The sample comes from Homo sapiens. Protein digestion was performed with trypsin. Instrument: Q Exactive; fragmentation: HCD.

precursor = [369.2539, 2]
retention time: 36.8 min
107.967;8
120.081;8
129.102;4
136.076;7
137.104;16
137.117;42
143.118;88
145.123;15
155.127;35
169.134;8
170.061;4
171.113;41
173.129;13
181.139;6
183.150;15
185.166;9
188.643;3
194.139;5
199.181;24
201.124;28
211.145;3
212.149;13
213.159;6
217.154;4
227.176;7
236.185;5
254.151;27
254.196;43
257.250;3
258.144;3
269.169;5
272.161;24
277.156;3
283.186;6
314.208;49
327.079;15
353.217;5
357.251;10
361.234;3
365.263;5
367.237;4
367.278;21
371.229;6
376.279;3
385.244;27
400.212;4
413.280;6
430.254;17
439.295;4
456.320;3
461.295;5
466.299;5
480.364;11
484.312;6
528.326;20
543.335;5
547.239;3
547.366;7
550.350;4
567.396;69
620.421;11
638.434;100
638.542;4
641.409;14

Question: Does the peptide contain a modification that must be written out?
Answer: Yes. What should be reported: a heavy SILAC label on K7.

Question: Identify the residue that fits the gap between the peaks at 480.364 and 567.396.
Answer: With a residue mass of 87.032, serine (S) matches the gap of 87.032.

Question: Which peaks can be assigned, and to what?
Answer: 155.127 (y1) | 254.196 (y2) | 367.278 (y3) | 480.364 (y4) | 567.396 (y5) | 638.434 (y6) | 171.113 (b2) | 258.144 (b3) | 371.229 (b4) | 484.312 (b5) | 137.117 (y1-H2O) | 236.185 (y2-H2O) | 620.421 (y6-H2O) | 353.217 (b4-H2O) | 466.299 (b5-H2O) | 143.118 (a2) | 456.320 (a5) | 173.129 (internal-SL-CO) | 185.166 (internal-LV-CO) | 199.181 (internal-LL-CO) | 201.124 (internal-SL) | 213.159 (internal-LV) | 227.176 (internal-LL) | 254.151 (internal-ASL-H2O) | 272.161 (internal-ASL) | 314.208 (internal-SLL) | 385.244 (internal-ASLL)

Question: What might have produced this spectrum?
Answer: VASLLVK(+8) - almost certain, 99%